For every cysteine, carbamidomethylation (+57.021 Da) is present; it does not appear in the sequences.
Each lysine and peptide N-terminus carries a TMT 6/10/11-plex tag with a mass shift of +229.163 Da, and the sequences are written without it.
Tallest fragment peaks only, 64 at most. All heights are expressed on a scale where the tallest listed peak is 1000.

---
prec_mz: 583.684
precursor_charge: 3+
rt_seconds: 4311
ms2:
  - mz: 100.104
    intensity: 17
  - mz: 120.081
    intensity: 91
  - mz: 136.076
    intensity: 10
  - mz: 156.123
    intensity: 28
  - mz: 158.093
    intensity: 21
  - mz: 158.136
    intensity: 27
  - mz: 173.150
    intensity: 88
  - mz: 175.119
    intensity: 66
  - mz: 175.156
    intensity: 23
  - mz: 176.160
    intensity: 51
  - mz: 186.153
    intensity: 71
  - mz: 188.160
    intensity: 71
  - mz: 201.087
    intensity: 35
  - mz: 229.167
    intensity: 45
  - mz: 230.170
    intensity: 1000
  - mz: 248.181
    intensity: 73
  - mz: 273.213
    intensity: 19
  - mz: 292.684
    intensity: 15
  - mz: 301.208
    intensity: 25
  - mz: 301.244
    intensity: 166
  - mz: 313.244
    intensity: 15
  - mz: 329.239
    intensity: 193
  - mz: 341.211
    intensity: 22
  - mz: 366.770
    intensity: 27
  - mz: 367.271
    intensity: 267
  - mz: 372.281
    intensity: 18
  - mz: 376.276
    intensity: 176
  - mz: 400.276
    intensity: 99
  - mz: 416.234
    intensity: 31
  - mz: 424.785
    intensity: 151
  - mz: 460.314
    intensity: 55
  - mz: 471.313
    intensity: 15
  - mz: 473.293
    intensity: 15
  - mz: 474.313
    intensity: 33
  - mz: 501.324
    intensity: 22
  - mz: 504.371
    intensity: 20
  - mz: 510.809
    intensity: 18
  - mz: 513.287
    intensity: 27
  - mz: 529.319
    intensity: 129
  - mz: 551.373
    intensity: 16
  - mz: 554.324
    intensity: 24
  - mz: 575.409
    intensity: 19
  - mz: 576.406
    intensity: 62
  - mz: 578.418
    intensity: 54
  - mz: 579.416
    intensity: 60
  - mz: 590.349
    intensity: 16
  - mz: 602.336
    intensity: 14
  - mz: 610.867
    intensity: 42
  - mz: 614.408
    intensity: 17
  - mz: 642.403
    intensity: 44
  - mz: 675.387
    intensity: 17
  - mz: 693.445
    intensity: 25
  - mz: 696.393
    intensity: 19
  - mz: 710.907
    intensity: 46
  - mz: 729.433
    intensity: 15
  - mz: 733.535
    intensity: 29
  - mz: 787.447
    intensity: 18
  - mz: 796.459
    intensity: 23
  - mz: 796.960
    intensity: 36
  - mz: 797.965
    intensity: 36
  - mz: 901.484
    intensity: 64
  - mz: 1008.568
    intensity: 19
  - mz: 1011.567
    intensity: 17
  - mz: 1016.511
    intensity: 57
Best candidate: VAELSGDDKK
Estimated confidence: very strong, 99%
Other candidates: -
Mods: only the fixed ones | Calculated monoisotopic mass: 1748.0288 Da | Share of listed intensity explained: 64% | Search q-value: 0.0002 | Neutral mass: 1748.030 Da
Fragment matches:
| m/z | ion |
|---|---|
| 230.170 | whole tag |
| 301.244 | a1 |
| 329.239 | b1 |
| 367.271 | y2^2 |
| 372.281 | a2 |
| 376.276 | y1 |
| 400.276 | b2 |
| 424.785 | y3^2 |
| 473.293 | y4-18^2 |
| 501.324 | a3 |
| 510.809 | y5^2 |
| 529.319 | b3 |
| 554.324 | y6^2 |
| 610.867 | y7^2 |
| 614.408 | a4 |
| 642.403 | b4 |
| 675.387 | y8^2 |
| 710.907 | y9^2 |
| 729.433 | b5 |
| 733.535 | y2 |
| 901.484 | b7 |
| 1016.511 | b8 |

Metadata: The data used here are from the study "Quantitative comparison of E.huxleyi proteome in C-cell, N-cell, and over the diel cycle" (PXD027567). The sample comes from Emiliania huxleyi. Proteolysis was carried out with trypsin. Precursors were fragmented using HCD; instrument: Q Exactive HF.